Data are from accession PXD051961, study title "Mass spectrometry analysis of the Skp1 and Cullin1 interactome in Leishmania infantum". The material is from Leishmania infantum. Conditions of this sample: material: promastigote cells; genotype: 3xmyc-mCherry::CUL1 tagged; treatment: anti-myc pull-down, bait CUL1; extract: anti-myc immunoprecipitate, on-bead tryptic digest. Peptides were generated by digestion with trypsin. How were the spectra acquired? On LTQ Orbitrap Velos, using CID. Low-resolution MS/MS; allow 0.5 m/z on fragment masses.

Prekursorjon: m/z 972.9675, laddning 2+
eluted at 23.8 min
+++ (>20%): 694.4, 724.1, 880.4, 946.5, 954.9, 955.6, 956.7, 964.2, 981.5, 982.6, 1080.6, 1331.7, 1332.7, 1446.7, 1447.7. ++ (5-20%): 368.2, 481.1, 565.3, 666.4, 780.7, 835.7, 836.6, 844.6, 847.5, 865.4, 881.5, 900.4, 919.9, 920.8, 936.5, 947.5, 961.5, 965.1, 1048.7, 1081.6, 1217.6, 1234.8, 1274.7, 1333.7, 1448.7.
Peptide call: EQQLN[Deamidated]GGHVTWEQVYR - 0.98
Modified residues: deamidation on N5
Elemental formula: C85H125N25O28
Theoretical neutral mass: 1943.9126 Da
Error: +4.0 ppm
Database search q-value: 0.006
Residues the ladder does not order: E1-Q2, Q13-R16
Identified fragments:
565.3 y4
694.4 y5
880.4 y6
981.5 y7
1080.6 y8
1217.6 y9
1274.7 y10
1331.7 y11
666.4 y11++
1446.7 y12
724.1 y12++
780.7 y13++
844.6 y14++
865.4 b8
368.2 b3-H2O
847.5 b8-H2O
946.5 b9-H2O
1234.8 b11-NH3
936.5 a9
964.2 p-H2O++
881.5 y6 M+1
982.6 y7 M+1
1081.6 y8 M+1
1332.7 y11 M+1
1447.7 y12 M+1